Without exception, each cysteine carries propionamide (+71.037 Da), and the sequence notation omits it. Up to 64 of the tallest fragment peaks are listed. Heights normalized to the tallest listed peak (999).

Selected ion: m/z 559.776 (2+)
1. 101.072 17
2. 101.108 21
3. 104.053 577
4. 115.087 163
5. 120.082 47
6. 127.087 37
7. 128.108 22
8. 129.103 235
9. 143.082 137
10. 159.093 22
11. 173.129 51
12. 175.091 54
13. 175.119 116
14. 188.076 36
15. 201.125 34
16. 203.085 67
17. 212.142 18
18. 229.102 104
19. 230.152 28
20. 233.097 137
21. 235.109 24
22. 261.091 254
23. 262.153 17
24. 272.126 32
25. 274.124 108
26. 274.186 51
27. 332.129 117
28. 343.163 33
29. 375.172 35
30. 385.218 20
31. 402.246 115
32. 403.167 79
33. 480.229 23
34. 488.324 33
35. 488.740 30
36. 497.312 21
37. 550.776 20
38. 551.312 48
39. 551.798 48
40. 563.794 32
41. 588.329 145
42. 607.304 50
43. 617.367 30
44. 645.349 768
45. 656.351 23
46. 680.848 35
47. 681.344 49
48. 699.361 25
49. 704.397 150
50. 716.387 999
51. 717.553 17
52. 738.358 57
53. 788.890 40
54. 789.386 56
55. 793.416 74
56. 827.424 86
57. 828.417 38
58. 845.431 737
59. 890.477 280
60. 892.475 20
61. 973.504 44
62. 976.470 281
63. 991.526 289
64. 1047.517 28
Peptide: no reliable match
Neutral mass: 1117.537 Da

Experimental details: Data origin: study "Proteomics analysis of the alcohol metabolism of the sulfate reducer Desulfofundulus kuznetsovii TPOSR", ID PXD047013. The sample analysed here came from Desulfofundulus sp. TPOSR. Conditions of this sample: strain: TPOSR (DSM 110707); genome: GCF_011393055.1; material: cells; treatment: lactate (20 mM) as electron donor; time: mid-exponential phase. The proteins underwent trypsin digestion. Fragmentation by HCD; spectra measured on Orbitrap Exploris 480.